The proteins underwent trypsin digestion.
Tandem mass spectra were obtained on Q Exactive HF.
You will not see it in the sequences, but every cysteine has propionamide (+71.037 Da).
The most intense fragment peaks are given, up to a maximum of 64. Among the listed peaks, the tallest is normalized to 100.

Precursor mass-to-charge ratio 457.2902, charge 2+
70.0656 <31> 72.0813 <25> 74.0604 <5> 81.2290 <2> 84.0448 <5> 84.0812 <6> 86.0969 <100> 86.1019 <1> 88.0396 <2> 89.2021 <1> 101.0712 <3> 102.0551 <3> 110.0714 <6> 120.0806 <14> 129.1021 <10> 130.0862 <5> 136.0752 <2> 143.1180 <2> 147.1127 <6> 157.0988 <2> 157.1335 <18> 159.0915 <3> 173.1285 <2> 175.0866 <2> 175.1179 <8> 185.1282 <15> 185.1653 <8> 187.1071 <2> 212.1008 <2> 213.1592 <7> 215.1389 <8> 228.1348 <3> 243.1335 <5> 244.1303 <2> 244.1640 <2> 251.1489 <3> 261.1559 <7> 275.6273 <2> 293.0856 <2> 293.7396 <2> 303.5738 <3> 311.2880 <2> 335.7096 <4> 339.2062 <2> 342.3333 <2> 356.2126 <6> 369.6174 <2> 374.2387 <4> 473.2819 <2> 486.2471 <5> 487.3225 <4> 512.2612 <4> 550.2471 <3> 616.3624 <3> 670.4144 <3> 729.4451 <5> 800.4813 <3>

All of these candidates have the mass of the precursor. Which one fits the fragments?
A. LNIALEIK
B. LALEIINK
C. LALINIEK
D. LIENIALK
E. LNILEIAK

B, namely LALEIINK. For the b and y ions, the match counts are 3 for A, 9 for B, 5 for C, 3 for D and 3 for E.

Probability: 0.99
Explained peaks:
ion	m/z
imm E-18	84.04
imm K-17	84.08
imm L/I	86.10
imm E	102.06
y1-18	129.10
y1-17	130.09
y1	147.11
a2	157.13
b2	185.13
internal-LE-28	215.14
internal-IN	228.13
internal-LE	243.13
y2-17	244.13
y4^2	244.16
y2	261.16
y3	374.24
y4	487.32
y5	616.36
y6	729.45
y7	800.48